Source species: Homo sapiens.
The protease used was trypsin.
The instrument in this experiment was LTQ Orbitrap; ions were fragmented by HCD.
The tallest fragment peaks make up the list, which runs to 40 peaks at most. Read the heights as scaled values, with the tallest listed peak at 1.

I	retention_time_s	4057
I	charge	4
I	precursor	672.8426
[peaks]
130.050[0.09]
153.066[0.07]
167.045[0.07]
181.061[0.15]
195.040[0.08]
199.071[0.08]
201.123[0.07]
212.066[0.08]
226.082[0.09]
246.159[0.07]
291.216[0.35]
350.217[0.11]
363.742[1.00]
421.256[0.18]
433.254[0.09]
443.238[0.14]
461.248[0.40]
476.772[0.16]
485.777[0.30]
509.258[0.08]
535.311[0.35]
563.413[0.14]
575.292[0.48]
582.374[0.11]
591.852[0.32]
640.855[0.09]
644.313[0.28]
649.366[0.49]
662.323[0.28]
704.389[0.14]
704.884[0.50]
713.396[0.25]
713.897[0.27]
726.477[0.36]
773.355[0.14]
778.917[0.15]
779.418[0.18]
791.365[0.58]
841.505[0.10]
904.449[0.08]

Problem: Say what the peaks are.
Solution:
* 291.216 = y_1 +K(itraq4)
* 563.413 = y_2 +K(itraq4)
* 726.477 = y_3 +Y
* 363.742 = y_3^2
* 841.505 = y_4 +D
* 421.256 = y_4^2
* 485.777 = y_5^2 +E
* 535.311 = y_6^2 +V
* 591.852 = y_7^2 +L
* 649.366 = y_8^2 +D
* 713.396 = y_9^2 +Q
* 778.917 = y_10^2 +M
* 246.159 = b_1 +(itraq4)-T
* 461.248 = b_3 +SQ
* 575.292 = b_4 +N
* 662.323 = b_5 +S
* 791.365 = b_6 +E
* 904.449 = b_7 +L
* 476.772 = y_5-18^2
* 640.855 = y_8-17^2
* 704.389 = y_9-18^2
* 704.884 = y_9-17^2
* 443.238 = b_3-18
* 644.313 = b_5-18
* 773.355 = b_6-18
* 713.897 = y_9^2 iso1
* 779.418 = y_10^2 iso1

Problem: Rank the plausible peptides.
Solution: (itraq4)-TSQNSELNNMQDLVEDYK(itraq4)K(itraq4), probability 0.99